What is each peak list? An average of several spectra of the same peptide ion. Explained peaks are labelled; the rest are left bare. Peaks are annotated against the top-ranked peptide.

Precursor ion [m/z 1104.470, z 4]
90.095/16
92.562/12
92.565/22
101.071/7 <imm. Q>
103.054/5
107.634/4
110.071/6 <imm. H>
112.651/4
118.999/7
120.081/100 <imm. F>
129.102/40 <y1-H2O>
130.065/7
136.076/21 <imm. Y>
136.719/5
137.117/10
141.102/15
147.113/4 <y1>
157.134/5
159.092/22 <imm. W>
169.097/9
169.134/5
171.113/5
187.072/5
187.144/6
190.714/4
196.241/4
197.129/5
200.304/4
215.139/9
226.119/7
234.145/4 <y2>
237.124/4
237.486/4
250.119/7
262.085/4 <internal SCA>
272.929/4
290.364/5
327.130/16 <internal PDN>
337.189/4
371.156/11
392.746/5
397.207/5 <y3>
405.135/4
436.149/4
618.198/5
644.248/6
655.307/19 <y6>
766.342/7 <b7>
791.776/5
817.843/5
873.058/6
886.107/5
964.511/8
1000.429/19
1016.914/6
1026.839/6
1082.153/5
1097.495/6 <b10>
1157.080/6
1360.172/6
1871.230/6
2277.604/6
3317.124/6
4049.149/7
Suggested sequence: AKDGEHQTVMMGWTGDN[Deamidated]GDPDNFFATLFSCAASEQGSNYSK [0.45] / AKDGEHQTVMMGWTGDNGDPDN[Deamidated]FFATLFSCAASEQGSNYSK [0.10] / AKDGEHQTVMMGWTGDNGDPDNFFATLFSCAASEQGSN[Deamidated]YSK [0.05]
Localization is not certain.

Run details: The biological source of the sample is Escherichia coli. Fragmentation = HCD.